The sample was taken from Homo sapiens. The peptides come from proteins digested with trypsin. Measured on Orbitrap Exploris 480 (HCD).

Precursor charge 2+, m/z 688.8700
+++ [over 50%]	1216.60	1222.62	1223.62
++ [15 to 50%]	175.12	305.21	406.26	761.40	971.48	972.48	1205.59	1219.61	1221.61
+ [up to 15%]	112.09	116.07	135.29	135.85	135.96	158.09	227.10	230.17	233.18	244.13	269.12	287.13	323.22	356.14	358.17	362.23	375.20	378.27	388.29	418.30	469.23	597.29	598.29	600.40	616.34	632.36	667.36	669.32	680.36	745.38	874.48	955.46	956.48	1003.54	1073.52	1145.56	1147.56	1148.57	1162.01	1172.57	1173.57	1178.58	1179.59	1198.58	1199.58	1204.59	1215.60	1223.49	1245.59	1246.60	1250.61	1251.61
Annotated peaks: 175.12 (y1), 375.20 (y3), 616.34 (y5), 745.38 (y6), 971.48 (y8), 406.26 (b1), 632.36 (b3), 761.40 (b4), 874.48 (b5), 158.09 (y1-NH3), 287.13 (y2-NH3), 358.17 (y3-NH3), 378.27 (a1), 356.14 (internal PEE), 469.23 (internal PEEL), 597.29 (internal PEELQ), 112.09 (Imm-R-NH3), 305.21 (tag ion)
Proposed sequence: (tmtpro)-TPEELQAER (confidence 99%)
PTMs: a TMTpro tag on the N-terminus
Molecular formula: C52[13C]7H98N14[15N]2O21
Calculated monoisotopic mass: 1375.7268 Da
Precursor error: -1.0 ppm
Intensity explained: 28%
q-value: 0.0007